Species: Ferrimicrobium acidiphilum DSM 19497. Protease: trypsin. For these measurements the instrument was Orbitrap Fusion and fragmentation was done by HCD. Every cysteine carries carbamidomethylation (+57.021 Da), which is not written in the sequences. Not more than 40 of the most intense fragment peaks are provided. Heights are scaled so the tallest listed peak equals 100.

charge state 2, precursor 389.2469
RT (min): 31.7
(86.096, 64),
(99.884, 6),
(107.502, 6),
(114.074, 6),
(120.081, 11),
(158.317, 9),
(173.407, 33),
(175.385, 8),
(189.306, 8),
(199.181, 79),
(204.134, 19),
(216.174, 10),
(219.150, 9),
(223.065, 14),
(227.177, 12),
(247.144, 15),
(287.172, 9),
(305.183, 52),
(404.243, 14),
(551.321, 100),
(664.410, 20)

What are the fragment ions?
204.134 -> y2 | 305.183 -> y3 | 404.243 -> y4 | 551.321 -> y5 | 664.410 -> y6 | 227.177 -> b2 | 287.172 -> y3-H2O | 199.181 -> a2 | 219.150 -> FV-CO internal | 247.144 -> FV internal | 86.096 -> imm(L/I) | 120.081 -> imm(F)

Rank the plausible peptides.
LIFVTGK, confident

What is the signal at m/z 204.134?
The signal at m/z 204.134 corresponds to y2, namely the last 2 residues (GK), charge 1+.

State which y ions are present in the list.
y2, y3, y4, y5 and y6.